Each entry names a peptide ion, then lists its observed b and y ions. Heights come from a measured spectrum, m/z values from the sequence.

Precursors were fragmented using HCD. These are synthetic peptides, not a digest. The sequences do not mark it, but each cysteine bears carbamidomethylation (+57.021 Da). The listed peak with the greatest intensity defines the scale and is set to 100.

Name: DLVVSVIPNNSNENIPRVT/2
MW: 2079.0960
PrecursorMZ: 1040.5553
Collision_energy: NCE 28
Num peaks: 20
229.118 23 b2
328.187 57 b3
375.235 1 y3
427.255 29 b4
472.288 55 y4
514.287 21 b5
585.372 7 y5
613.356 22 b6
677.839 27 y12^2
699.415 5 y6
726.440 13 b7
734.381 12 y13^2
828.457 2 y7
876.966 1 y16^2
942.500 2 y8
1029.532 3 y9
1143.575 3 y10
1257.618 3 y11
1354.671 100 y12
1467.755 9 y13

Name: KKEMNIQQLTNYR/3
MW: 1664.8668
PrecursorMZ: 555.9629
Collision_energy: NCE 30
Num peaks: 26
129.102 26 b2^2
175.119 13 y1
257.197 5 b2
277.140 3 y4^2
316.165 2 b5^2
333.682 5 y5^2
338.182 10 y2
372.707 15 b6^2
386.240 3 b3
397.711 3 y6^2
436.737 19 b7^2
452.225 25 y3
461.741 3 y7^2
500.766 15 b8^2
517.280 7 b4
553.273 100 y4
557.308 5 b9^2
631.323 18 b5
666.357 70 y5
744.407 20 b6
746.385 2 b12^2
769.393 3 y12^2
794.416 73 y6
872.466 7 b7
922.474 16 y7
1000.524 4 b8

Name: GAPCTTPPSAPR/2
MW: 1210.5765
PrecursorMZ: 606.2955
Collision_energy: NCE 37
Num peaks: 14
129.066 2 b2
175.119 2 y1
272.172 8 y2
312.677 13 y6^2
343.209 3 y3
430.241 3 y4
493.740 1 y9^2
527.294 16 y5
542.266 8 y10^2
624.346 100 y6
725.394 25 y7
826.442 46 y8
986.472 23 y9
1083.525 3 y10

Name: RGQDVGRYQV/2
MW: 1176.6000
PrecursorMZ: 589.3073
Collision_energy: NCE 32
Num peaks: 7
385.207 29 b7^2
457.215 100 b4
530.768 14 b9^2
556.284 29 b5
622.331 14 y5
721.399 86 y6
1021.506 14 y9

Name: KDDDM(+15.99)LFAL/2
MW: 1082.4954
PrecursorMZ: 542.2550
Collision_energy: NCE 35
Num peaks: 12
132.102 100 y1
203.139 75 y2
244.129 5 b2
311.113 23 b5^2
350.207 3 y3
359.156 5 b3
367.655 3 b6^2
474.183 17 b4
621.218 60 b5
734.303 98 b6
881.371 30 b7
952.408 13 b8

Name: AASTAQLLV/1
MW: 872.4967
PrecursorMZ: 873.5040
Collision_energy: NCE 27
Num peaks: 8
143.081 2 b2
331.161 6 b4
402.198 16 b5
472.313 12 y4
530.257 37 b6
543.350 4 y5
643.341 100 b7
756.425 50 b8

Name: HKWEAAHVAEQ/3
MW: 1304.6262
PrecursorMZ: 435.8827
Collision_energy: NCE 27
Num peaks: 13
147.076 34 y1
266.161 13 b2
276.119 2 y2
291.145 2 b4^2
326.664 1 b5^2
430.712 100 b7^2
452.240 4 b3
480.246 56 b8^2
515.765 55 b9^2
580.286 62 b10^2
581.283 9 b4
723.357 6 b6
860.416 3 b7

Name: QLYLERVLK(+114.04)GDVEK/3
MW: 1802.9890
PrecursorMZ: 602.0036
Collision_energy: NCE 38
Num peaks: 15
147.113 100 y1
242.150 30 b2
276.155 50 y2
375.224 48 y3
490.251 15 y4
501.285 10 y8^2
547.272 48 y5
579.336 17 y9^2
643.857 68 y10^2
700.399 75 y11^2
781.930 100 y12^2
789.410 27 y6
838.473 9 y13^2
902.494 15 y7
1015.594 14 b8

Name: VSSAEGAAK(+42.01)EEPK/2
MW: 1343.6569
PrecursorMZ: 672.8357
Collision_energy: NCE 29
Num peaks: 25
147.113 2 y1
187.108 17 b2
244.166 24 y2
274.140 4 b3
345.177 4 b4
373.208 7 y3
436.230 2 y8^2
474.219 5 b5
500.751 5 y9^2
502.251 13 y4
531.241 1 b6
536.269 5 y10^2
579.786 4 y11^2
602.278 3 b7
623.302 4 y12^2
672.356 25 y5
743.393 37 y6
814.430 19 y7
871.452 100 y8
972.463 1 b10
1000.495 50 y9
1071.532 22 y10
1101.506 1 b11
1158.564 31 y11
1245.596 14 y12

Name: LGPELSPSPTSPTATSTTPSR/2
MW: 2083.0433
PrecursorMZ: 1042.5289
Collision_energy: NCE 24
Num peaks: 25
359.204 22 y3
397.208 22 b4
460.251 8 y4
510.292 31 b5
561.299 6 y5
597.324 56 b6
648.331 8 y6
652.328 3 y13^2
694.377 3 b7
744.370 11 y15^2
749.379 8 y7
781.409 14 b8
787.886 14 y16^2
957.476 36 y19^2
979.509 3 b10
985.987 8 y20^2
1018.516 22 y10
1066.542 8 b11
1105.548 8 y11
1303.649 25 y13
1390.681 8 y14
1487.734 100 y15
1574.766 39 y16
1687.850 6 y17
1725.854 3 b18